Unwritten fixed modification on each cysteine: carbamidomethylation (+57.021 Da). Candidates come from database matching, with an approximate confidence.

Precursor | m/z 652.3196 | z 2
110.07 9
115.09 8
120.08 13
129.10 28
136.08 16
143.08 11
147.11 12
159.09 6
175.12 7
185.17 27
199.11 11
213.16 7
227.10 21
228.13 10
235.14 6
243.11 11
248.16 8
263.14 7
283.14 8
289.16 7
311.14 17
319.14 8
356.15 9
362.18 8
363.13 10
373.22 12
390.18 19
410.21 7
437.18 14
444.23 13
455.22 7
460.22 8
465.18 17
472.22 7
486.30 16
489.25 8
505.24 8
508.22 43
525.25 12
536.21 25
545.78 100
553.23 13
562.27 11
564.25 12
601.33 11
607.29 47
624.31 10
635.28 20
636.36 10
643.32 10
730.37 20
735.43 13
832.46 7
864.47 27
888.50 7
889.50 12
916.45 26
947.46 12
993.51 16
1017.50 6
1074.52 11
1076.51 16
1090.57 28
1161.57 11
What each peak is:
- 115.09: a2+
- 143.08: b2+
- 159.09: imm(W)
- 175.12: y1+
- 373.22: y3+
- 486.30: y4+
- 601.33: y5+
- 643.32: p-H2O++
- 730.37: y6+
- 916.45: y7+
- 1017.50: y8+
- 1074.52: y9+
- 1161.57: y10+
Sequence: AASGTWEDLPTR
Match confidence: confident
Chemical formula: C56H86N16O20
Monoisotopic mass: 1302.6204 Da
Precursor error: +3.2 ppm
Explained intensity: 16%
Bonds covered: 9 of 11
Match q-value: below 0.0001
Source protein: Zinc finger protein 646 (ZNF646, O15015)
Protein's organism: Homo sapiens
Precursor neutral mass: 1302.625 Da

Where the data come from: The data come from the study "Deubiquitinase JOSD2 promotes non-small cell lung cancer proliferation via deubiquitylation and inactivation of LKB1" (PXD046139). Taxonomy: Homo sapiens. Sample conditions: material: cell lysate affinity pull-down. The protease here was trypsin. The mass spectrometer used was Q Exactive Plus, with HCD as the fragmentation method.